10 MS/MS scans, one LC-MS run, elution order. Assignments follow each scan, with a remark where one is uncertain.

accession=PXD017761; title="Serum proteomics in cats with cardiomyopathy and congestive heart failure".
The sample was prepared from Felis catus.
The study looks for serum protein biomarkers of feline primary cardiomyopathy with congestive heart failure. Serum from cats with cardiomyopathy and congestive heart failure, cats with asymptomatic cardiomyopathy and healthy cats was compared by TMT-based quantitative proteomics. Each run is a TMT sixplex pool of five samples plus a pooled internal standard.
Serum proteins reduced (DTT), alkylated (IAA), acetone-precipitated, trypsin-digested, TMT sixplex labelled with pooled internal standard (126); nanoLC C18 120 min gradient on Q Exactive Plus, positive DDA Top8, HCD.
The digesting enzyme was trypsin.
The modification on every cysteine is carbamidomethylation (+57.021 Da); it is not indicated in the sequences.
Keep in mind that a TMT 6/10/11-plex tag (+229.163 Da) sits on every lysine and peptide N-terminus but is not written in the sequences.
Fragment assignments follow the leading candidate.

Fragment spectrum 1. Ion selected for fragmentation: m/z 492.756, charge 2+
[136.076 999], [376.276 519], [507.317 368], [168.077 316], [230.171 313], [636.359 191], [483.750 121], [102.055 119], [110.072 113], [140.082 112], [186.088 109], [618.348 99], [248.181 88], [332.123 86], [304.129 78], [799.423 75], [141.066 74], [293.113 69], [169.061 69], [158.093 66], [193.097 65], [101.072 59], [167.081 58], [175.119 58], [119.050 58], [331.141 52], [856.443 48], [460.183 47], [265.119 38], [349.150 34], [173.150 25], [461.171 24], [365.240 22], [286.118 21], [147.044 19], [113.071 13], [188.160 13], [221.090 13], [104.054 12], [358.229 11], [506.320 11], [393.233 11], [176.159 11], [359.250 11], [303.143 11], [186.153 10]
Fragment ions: no assignments
Best candidate: no peptide assigned

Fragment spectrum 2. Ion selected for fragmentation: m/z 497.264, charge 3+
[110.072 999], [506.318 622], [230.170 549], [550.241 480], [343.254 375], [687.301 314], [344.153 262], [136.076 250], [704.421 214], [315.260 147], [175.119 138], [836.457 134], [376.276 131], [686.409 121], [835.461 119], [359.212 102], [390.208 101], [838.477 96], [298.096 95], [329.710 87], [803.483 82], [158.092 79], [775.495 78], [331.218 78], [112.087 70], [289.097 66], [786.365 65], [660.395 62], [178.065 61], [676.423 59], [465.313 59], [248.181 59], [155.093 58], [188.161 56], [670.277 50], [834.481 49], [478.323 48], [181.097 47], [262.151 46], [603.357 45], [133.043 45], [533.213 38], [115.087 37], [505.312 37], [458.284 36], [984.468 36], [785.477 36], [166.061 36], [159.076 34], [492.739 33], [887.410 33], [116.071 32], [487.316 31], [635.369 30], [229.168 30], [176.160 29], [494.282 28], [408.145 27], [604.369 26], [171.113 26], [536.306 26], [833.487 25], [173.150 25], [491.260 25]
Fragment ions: 175.119 is y1 | 262.151 is y2 | 390.208 is y3 | 550.241 is y4 | 687.301 is y5 | 344.153 is y5²⁺ | 786.365 is y6 | 887.410 is y7 | 984.468 is y8 | 492.739 is y8²⁺ | 343.254 is b1 | 506.318 is b2 | 704.421 is b4 | 803.483 is b5 | 158.092 is y1-NH3 | 533.213 is y4-NH3 | 670.277 is y5-NH3 | 686.409 is b4-H2O | 785.477 is b5-H2O | 315.260 is a1 | 478.323 is a2 | 676.423 is a4 | 775.495 is a5 | 491.260 is prec-H2O³⁺ | 289.097 is int(CQ) | 298.096 is int(HC) | 110.072 is imm(H) | 112.087 is imm(R-NH3) | 133.043 is imm(C(cam)) | 136.076 is imm(Y) | 230.170 is cleaved tag
Best candidate: IYPTVHCQSR
Certainty: 99%
Modifications: only the fixed ones
Molecular formula: C62[13C]4H105N18[15N]O18S
Calculated mass: 1488.7710 Da
Share of listed intensity explained: 76%

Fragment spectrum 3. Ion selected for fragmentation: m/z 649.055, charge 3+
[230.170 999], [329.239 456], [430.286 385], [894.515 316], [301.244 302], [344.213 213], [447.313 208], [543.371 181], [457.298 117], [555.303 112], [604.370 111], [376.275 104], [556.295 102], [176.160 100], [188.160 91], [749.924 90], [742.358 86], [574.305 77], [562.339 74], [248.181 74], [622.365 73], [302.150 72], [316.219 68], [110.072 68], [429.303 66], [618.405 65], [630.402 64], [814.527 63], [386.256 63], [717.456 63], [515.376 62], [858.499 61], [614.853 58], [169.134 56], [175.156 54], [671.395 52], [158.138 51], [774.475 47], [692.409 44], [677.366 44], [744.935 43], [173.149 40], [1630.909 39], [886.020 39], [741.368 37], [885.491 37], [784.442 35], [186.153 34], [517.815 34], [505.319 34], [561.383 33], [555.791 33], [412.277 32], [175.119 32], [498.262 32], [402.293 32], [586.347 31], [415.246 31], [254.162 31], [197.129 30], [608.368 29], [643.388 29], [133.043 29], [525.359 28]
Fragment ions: 376.275 is y1 | 447.313 is y2 | 562.339 is y3 | 677.366 is y4 | 517.815 is y5²⁺ | 586.347 is y6²⁺ | 614.853 is y7²⁺ | 671.395 is y8²⁺ | 744.935 is y9²⁺ | 344.213 is b1 | 457.298 is b2 | 604.370 is b3 | 717.456 is b4 | 774.475 is b5 | 692.409 is b8²⁺ | 749.924 is b9²⁺ | 430.286 is y2-NH3 | 894.515 is b6-NH3 | 316.219 is a1 | 429.303 is a2 | 643.388 is prec-NH3³⁺ | 110.072 is imm(H) | 230.170 is cleaved tag
Best candidate: NLFLGHKDDAK
Certainty: 99%
Modifications: only the fixed ones
Molecular formula: C80[13C]12H148N19[15N]3O23
Calculated mass: 1944.1401 Da
Share of listed intensity explained: 53%

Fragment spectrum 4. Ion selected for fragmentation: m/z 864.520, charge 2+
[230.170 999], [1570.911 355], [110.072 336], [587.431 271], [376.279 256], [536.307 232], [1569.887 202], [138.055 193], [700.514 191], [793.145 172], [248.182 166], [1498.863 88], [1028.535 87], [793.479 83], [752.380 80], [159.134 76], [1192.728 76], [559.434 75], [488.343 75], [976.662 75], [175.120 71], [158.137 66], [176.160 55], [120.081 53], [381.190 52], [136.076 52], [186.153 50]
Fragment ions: 376.279 is y1 | 536.307 is y2 | 752.380 is y4 | 1028.535 is y6 | 587.431 is b1 | 700.514 is b2 | 976.662 is b4 | 1192.728 is b6 | 559.434 is a1 | 136.076 is imm(Y) | 230.170 is cleaved tag
Best candidate: KIYLSECK
Certainty: 99%
Modifications: only the fixed ones
Molecular formula: C70[13C]12H137N14[15N]3O20S
Calculated mass: 1727.0260 Da
Share of listed intensity explained: 53%

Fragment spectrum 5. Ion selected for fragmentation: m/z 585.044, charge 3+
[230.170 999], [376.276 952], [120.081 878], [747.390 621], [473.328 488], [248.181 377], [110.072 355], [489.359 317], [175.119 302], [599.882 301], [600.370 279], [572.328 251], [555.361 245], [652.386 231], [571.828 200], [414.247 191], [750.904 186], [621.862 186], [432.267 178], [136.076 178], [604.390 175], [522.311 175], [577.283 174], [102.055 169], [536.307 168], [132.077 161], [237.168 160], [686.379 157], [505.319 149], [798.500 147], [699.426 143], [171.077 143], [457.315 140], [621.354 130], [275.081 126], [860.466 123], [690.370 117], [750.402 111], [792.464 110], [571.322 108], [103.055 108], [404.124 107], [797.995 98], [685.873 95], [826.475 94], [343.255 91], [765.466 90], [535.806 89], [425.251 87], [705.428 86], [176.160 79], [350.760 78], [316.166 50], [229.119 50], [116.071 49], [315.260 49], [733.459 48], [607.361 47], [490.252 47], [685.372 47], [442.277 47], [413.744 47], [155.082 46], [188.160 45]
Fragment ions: 175.119 is y1 | 442.277 is y4 | 555.361 is y5 | 343.255 is b1 | 350.760 is b2²⁺ | 457.315 is b4²⁺ | 599.882 is b7²⁺ | 733.459 is b10²⁺ | 425.251 is y4-NH3 | 315.260 is a1 | 230.170 is cleaved tag
Best candidate: LKVNVADLPGLR
Certainty: 90%
Modifications: only the fixed ones
Molecular formula: C74[13C]8H143N19[15N]2O20
Calculated mass: 1752.1027 Da
Share of listed intensity explained: 19%

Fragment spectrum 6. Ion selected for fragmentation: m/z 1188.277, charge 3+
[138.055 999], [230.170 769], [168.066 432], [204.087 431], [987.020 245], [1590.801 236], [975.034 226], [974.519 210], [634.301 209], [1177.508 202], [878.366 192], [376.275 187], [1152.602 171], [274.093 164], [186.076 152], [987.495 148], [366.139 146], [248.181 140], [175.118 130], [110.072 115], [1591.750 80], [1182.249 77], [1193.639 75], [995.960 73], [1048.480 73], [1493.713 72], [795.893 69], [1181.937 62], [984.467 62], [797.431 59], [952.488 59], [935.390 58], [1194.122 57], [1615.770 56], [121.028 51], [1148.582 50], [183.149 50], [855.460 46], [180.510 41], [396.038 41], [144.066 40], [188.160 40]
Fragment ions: 175.118 is y1 | 855.460 is y7 | 952.488 is y8 | 1152.602 is y10 | 1493.713 is y13 | 1590.801 is y14 | 795.893 is y14²⁺ | 974.519 is y15²⁺ | 1193.639 is y19²⁺ | 634.301 is b4 | 878.366 is b6 | 935.390 is b7 | 1048.480 is b8 | 1177.508 is b9 | 1615.770 is b13 | 987.020 is b14²⁺ | 1148.582 is b17²⁺ | 1182.249 is prec-H2O³⁺ | 110.072 is imm(H)
Best candidate: GMTDEDGLEPIIDKPPEDSLPLEMLGHR
Certainty: 90%
Modifications: only the fixed ones
Molecular formula: C149[13C]8H254N36[15N]2O51S2
Calculated mass: 3561.8101 Da
Share of listed intensity explained: 35%

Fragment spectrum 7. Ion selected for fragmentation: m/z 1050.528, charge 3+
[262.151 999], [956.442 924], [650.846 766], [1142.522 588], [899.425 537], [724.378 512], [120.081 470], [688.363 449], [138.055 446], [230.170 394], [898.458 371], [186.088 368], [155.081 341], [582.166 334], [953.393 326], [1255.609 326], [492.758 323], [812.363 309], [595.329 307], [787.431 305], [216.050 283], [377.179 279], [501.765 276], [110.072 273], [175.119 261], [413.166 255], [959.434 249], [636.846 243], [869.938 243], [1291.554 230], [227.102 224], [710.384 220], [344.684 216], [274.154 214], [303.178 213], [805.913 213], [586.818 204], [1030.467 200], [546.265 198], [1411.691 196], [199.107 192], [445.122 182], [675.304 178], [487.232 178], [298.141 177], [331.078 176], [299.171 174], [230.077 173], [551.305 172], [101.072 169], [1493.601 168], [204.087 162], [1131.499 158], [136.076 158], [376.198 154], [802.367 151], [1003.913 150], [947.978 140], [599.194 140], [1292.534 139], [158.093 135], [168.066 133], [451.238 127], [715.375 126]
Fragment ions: 175.119 is y1 | 262.151 is y2 | 377.179 is y3 | 802.367 is y8 | 899.425 is y9 | 956.442 is y10 | 1142.522 is y11 | 1255.609 is y12 | 1411.691 is y14 | 551.305 is b3 | 688.363 is b4 | 344.684 is b4²⁺ | 787.431 is b5 | 451.238 is b7²⁺ | 501.765 is b8²⁺ | 586.818 is b10²⁺ | 650.846 is b11²⁺ | 724.378 is b12²⁺ | 805.913 is b13²⁺ | 869.938 is b14²⁺ | 898.458 is b15²⁺ | 947.978 is b16²⁺ | 158.093 is y1-NH3 | 492.758 is b8-H2O²⁺ | 715.375 is b12-H2O²⁺ | 155.081 is int(GP) | 186.088 is int(GQ) | 299.171 is int(LGQ) | 101.072 is imm(Q) | 110.072 is imm(H) | 120.081 is imm(F) | 136.076 is imm(Y) | 230.170 is cleaved tag
Best candidate: FSSHVGGTLGQFYQGVLWGPPAAADDSR
Certainty: 99%
Modifications: only the fixed ones
Molecular formula: C140[13C]4H210N37[15N]O42
Calculated mass: 3148.5569 Da
Share of listed intensity explained: 63%

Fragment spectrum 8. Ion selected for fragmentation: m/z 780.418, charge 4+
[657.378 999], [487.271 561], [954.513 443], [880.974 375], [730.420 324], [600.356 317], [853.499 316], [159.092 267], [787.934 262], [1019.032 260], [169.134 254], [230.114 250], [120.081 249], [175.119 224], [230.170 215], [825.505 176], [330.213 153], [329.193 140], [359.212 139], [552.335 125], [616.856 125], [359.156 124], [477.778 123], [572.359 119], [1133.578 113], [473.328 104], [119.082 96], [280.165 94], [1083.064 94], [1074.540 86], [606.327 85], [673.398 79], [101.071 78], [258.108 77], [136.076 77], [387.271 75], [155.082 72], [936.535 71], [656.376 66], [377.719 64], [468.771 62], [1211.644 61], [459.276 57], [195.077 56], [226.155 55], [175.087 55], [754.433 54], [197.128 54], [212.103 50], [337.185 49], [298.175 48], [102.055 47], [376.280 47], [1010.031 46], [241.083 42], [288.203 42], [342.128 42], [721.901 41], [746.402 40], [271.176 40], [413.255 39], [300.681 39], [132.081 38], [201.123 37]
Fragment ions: 175.119 is y1 | 288.203 is y2 | 387.271 is y3 | 746.402 is y6 | 552.335 is y7²⁺ | 616.856 is y8²⁺ | 673.398 is y9²⁺ | 730.420 is y10²⁺ | 787.934 is y11²⁺ | 880.974 is y12²⁺ | 954.513 is y13²⁺ | 1019.032 is y14²⁺ | 1083.064 is y15²⁺ | 1133.578 is y16²⁺ | 359.212 is b1 | 487.271 is b2 | 600.356 is b3 | 657.378 is b4 | 754.433 is b5 | 853.499 is b6 | 1211.644 is b9 | 271.176 is y2-NH3 | 721.901 is y10-NH3²⁺ | 1010.031 is y14-H2O²⁺ | 1074.540 is y15-NH3²⁺ | 936.535 is b7-H2O | 459.276 is a2 | 572.359 is a3 | 825.505 is a6 | 155.082 is int(GP) | 169.134 is int(PV-CO) | 197.128 is int(PV) | 201.123 is int(VT) | 212.103 is int(TQ-H2O) | 230.114 is int(TQ) | 258.108 is int(QE) | 280.165 is int(PVT-H2O) | 298.175 is int(PVT) | 359.156 is int(TQE) | 101.071 is imm(Q) | 102.055 is imm(E) | 120.081 is imm(F) | 159.092 is imm(W) | 230.170 is cleaved tag
Best candidate: EQIGPVTQEFWDNLEKETEVLR
Certainty: 99%
Modifications: only the fixed ones
Molecular formula: C134[13C]8H222N32[15N]2O44
Calculated mass: 3117.6388 Da
Share of listed intensity explained: 84%

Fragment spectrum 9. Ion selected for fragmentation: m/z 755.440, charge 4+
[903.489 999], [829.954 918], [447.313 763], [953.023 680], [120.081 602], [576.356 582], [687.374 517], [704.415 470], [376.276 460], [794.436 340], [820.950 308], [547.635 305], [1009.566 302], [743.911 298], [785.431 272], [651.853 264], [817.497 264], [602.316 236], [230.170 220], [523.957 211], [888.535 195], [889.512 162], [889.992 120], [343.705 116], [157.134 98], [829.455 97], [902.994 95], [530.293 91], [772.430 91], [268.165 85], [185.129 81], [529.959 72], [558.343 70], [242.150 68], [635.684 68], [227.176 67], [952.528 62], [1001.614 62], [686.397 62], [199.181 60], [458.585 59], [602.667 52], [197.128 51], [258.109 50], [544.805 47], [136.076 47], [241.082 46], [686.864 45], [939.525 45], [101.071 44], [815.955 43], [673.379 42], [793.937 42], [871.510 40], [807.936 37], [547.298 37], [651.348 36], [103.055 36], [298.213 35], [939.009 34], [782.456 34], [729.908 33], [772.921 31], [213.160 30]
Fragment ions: 376.276 is y1 | 447.313 is y2 | 576.356 is y3 | 704.415 is y4 | 817.497 is y5 | 888.535 is y6 | 1001.614 is y7 | 544.805 is b5²⁺ | 602.316 is b6²⁺ | 651.853 is b7²⁺ | 687.374 is b8²⁺ | 743.911 is b9²⁺ | 794.436 is b10²⁺ | 829.954 is b11²⁺ | 903.489 is b12²⁺ | 953.023 is b13²⁺ | 1009.566 is b14²⁺ | 558.343 is y3-H2O | 686.397 is y4-H2O | 343.705 is y4-H2O²⁺ | 871.510 is y6-NH3 | 785.431 is b10-H2O²⁺ | 820.950 is b11-H2O²⁺ | 157.134 is int(AL-CO) | 185.129 is int(AL) | 199.181 is int(LI-CO) | 213.160 is int(VL) | 227.176 is int(LI) | 242.150 is int(LQ) | 258.109 is int(QE) | 298.213 is int(LIA) | 101.071 is imm(Q) | 120.081 is imm(F) | 230.170 is cleaved tag
Best candidate: ENEEKDVALTAFVLIALQEAK
Certainty: 99%
Modifications: only the fixed ones
Molecular formula: C128[13C]12H231N28[15N]3O41
Calculated mass: 3017.7257 Da
Share of listed intensity explained: 81%

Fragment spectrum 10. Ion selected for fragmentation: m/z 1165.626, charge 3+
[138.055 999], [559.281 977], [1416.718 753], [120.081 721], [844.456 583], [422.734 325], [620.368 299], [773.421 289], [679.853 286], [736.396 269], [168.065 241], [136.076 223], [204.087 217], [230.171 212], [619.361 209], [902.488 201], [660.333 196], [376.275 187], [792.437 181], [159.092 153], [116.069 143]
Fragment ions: 376.275 is y1 | 792.437 is y5 | 1416.718 is y11 | 660.333 is b4 | 773.421 is b5 | 844.456 is b6 | 120.081 is imm(F) | 136.076 is imm(Y) | 230.171 is cleaved tag
Best candidate: VESDIASDAQLLLYAFLPDGEIIADTEK
Certainty: 60%